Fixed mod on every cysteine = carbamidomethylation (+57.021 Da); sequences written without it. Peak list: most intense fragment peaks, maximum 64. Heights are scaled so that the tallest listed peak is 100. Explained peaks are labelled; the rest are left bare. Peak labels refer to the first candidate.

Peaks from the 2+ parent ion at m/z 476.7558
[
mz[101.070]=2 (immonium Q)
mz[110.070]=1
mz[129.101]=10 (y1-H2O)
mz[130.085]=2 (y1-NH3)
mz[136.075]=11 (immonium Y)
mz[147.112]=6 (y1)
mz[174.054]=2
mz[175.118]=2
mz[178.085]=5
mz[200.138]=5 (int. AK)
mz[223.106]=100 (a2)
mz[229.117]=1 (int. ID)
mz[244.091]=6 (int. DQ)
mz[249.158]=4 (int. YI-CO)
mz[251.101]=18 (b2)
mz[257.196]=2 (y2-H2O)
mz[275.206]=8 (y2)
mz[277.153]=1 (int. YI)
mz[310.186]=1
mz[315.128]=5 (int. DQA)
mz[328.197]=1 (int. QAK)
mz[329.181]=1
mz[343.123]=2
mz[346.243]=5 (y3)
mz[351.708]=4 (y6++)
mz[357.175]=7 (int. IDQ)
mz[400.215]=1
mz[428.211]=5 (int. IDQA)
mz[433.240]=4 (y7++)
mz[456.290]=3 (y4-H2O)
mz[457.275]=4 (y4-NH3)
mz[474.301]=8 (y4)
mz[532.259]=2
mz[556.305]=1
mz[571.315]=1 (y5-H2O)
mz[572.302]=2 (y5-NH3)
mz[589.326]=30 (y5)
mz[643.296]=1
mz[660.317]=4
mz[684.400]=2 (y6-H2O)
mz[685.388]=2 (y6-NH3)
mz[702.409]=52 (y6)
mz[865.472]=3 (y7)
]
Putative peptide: SYIDQAKK
How sure: 0.99
Modified residues: none | Calculated monoisotopic mass: 951.5025 Da | Precursor mass error: -5.8 ppm | Share of listed intensity explained: 93% | Backbone bonds with an ion: 7 of 7 | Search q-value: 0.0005 | Organism: Flavobacterium johnsoniae

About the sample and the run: The biological material was derived from Flavobacterium johnsoniae UW101. Cleavage enzyme: trypsin. Acquired on Orbitrap Fusion Lumos.